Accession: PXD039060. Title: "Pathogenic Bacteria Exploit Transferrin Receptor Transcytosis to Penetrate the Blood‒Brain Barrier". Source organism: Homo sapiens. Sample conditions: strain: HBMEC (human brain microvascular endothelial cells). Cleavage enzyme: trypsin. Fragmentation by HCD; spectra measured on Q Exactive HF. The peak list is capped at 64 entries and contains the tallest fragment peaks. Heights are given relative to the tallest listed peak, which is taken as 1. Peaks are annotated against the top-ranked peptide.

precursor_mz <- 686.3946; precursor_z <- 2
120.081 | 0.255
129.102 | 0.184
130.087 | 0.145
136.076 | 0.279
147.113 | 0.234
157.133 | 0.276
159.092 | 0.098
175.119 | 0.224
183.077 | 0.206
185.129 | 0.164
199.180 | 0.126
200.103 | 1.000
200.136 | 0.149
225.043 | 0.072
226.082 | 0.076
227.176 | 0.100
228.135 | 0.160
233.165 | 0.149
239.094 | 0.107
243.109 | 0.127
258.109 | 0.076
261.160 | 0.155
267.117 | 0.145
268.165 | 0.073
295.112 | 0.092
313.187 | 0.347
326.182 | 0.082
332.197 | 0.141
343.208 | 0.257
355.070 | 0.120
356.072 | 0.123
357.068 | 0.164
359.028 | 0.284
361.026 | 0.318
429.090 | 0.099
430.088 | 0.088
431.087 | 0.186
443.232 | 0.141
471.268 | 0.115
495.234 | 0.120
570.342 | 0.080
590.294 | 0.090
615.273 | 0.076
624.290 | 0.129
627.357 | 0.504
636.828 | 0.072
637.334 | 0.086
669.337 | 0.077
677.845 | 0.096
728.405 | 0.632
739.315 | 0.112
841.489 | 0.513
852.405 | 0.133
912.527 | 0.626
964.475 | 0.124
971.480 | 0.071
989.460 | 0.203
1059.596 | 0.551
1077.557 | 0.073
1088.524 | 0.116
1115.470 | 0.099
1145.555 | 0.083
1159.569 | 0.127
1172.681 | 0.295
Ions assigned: 175.119 [y1]; 343.208 [y3]; 471.268 [y4]; 570.342 [y5]; 627.357 [y6]; 728.405 [y7]; 841.489 [y8]; 912.527 [y9]; 1059.596 [y10]; 1172.681 [y11]; 200.103 [b2]; 313.187 [b3]; 326.182 [y3-NH3]; 183.077 [b2-NH3]; 443.232 [b4-NH3]; 228.135 [int VQ]; 233.165 [int LF-CO]; 261.160 [int LF]; 332.197 [int LFA]; 120.081 [immonium F]
First choice: AQLFALTGVQPAR
Est. probability: 99%
Next best: n/a
Mass error: +5.5 ppm; Matched intensity: 53%; Bond coverage: 10 of 12; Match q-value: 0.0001; Protein match: Ubiquitin carboxyl-terminal hydrolase 14 (USP14, P54578); Residues: 31-43; Taxon: Homo sapiens; Measured neutral mass: 1370.775 Da
Probable co-eluting peptide: ALNQEQVIAVHIDNGFMR (3+), giving 185.129 [b2]; 624.290 [y5]; 739.315 [y6]; 852.405 [y7]; 989.460 [y8]; 1159.569 [y10]